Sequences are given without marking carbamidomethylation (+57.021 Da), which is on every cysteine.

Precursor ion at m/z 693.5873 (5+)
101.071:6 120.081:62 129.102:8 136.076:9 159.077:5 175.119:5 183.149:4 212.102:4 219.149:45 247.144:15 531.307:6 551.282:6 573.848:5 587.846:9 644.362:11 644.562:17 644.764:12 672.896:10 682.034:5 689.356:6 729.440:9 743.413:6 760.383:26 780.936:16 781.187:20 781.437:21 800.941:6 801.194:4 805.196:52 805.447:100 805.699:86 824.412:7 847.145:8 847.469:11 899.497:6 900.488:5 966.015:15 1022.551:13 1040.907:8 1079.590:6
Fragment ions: no ion series assigned
What it could be: no peptide assigned
Measured neutral mass: 3462.900 Da

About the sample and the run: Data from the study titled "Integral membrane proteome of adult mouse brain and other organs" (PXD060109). This sample is of Mus musculus origin. Digestion protease: trypsin.